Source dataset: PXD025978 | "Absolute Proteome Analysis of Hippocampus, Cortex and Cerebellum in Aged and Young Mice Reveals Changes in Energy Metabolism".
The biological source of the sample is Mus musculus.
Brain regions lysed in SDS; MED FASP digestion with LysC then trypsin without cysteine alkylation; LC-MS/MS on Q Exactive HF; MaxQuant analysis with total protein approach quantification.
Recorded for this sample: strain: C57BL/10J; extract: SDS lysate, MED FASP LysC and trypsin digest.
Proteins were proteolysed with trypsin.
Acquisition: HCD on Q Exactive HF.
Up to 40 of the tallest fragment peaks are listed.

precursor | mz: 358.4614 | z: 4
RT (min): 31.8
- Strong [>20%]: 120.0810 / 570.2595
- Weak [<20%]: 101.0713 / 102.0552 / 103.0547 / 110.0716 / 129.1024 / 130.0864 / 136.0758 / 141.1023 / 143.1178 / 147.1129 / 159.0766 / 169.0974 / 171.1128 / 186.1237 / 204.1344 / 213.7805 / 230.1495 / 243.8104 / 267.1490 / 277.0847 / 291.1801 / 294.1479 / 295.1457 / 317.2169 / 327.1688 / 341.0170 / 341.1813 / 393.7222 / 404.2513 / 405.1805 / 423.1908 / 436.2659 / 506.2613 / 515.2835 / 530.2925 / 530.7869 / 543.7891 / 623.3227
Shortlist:
* PAVAPRHGLQSLGK 99%
Elemental formula: C63H107N21O17 | Monoisotopic mass: 1429.8154 Da | Mass error: +0.8 ppm | Explained intensity: 25% | From protein: Protein PRRC2A (Prrc2a, Q7TSC1) | Organism: Mus musculus | Neutral mass: 1429.816 Da | Order not shown by the fragments: P1-A2, V3-H7, L9-Q10
Explained peaks:
101.0713 → immonium Q
110.0716 → immonium H
129.1024 → y1-H2O
130.0864 → y1-NH3
141.1023 → a2
147.1129 → y1
169.0974 → b2
186.1237 → y2-H2O
204.1344 → y2
243.8104 → b7(3+)
317.2169 → y3
393.7222 → b8(2+)
404.2513 → y4
515.2835 → y5-NH3